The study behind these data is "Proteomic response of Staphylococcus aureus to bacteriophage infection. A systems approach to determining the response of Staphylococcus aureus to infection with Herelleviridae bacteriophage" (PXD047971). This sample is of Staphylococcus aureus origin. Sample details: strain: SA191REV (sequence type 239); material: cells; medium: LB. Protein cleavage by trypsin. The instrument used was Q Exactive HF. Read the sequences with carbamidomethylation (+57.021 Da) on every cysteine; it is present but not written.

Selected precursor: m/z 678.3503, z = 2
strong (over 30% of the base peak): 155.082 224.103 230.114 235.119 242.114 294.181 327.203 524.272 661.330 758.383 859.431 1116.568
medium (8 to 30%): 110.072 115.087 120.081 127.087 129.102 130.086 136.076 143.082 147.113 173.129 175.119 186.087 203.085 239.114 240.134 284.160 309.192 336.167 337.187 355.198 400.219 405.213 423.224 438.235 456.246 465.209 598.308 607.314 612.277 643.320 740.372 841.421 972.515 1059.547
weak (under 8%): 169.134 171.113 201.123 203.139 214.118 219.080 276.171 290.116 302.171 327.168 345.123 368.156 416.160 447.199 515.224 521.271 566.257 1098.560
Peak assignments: 147.113 = y1, 294.181 = y2, 423.224 = y3, 524.272 = y4, 661.330 = y5, 758.383 = y6, 859.431 = y7, 972.515 = y8, 1059.547 = y9, 1116.568 = y10, 607.314 = y11(2+), 143.082 = b2, 240.134 = b3, 129.102 = y1-H2O, 130.086 = y1-NH3, 276.171 = y2-H2O, 405.213 = y3-H2O, 643.320 = y5-H2O, 740.372 = y6-H2O, 841.421 = y7-H2O, 521.271 = y9-H2O(2+), 1098.560 = y10-H2O, 115.087 = a2, 127.087 = PG-CO internal, 155.082 = PG internal, 173.129 = SI-CO internal, 201.123 = SI internal, 224.103 = PGS-H2O internal, 235.119 = PH internal, 239.114 = HT internal, 242.114 = PGS internal, 284.160 = SIT-H2O internal, 302.171 = SIT internal, 336.167 = TPH internal, 355.198 = PGSI internal, 368.156 = HTE internal, 456.246 = PGSIT internal, 465.209 = PHTE internal, 515.224 = HTEF internal, 612.277 = PHTEF internal, 110.072 = imm H, 120.081 = imm F
Candidate: AAPGSITPHTEFK (confidence 0.99)
Modifications: none
Formula: C61H94N16O19
Error: -1.5 ppm
Explained intensity: 78%
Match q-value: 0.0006
Protein match: Elongation factor Tu (tuf, P64028)
Position in protein: 294-306
Species: Staphylococcus aureus
Cleavage: one end was not made by the enzyme